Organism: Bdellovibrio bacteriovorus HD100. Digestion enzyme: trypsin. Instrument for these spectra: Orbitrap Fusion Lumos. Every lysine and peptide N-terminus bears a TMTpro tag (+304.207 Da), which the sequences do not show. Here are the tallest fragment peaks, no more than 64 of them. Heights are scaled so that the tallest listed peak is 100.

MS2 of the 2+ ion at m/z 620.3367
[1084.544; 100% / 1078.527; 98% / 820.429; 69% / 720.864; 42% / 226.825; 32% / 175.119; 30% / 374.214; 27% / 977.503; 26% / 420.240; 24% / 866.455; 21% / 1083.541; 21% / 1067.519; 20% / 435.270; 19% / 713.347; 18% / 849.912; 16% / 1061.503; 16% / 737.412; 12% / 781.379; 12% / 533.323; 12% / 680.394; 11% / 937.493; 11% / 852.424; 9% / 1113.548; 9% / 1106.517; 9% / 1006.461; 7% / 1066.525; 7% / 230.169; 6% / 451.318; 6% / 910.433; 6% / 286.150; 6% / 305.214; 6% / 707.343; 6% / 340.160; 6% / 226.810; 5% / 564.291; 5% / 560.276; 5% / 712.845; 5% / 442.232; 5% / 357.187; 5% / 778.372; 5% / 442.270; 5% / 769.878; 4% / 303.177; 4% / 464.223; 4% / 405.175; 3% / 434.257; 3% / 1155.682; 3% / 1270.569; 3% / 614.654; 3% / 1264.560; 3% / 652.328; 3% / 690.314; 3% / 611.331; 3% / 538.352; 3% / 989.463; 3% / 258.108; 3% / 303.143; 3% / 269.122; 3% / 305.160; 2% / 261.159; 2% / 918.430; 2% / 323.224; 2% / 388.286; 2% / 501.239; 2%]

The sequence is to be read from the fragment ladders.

A precursor at m/z 620.3367 with charge 2+ means a neutral mass of 1238.659 Da.

The y ions, taken from the C-terminus, build up from water plus a proton (19.018):
y1 175.119: +156.101 = R
y2 303.177: +128.058 = Q
y3 374.214: +71.037 = A
y? 560.276: +186.062 = a gap consistent with W, or A + D, or E + G
y? 707.343: +147.067 = F
y? 820.429: +113.086 = L/I
Last y -> MH+ (whole peptide): 419.24 = D with the terminal +304.21

b-ion ladder, read starting at the N-terminus, from a single proton (1.007):
b1 420.240: +419.233 = D with the terminal +304.21
b2 533.323: +113.083 = L/I
b3 680.394: +147.071 = F
b4 737.412: +57.018 = G
b5 866.455: +129.043 = E
b6 937.493: +71.038 = A
Final b -> MH+ less water: 284.16 = a gap consistent with Q + R

It matches DLFGEAQR, which is 1238.658 Da by calculation. Note that the steps do not separate L from I.

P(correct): 99%
Annotation: y7+ = 820.429, y1+ = 175.119, y3+ = 374.214, b1+ = 420.240, b5+ = 866.455, b4+ = 737.412, b2+ = 533.323, b3+ = 680.394, b6+ = 937.493, y2-NH3+ = 286.150, tag ion = 305.214, y6+ = 707.343, y5+ = 560.276, y3-NH3+ = 357.187, y2+ = 303.177, internal FGEA = 405.175, y6-NH3+ = 690.314, parent-H2O++ = 611.331, internal GEA = 258.108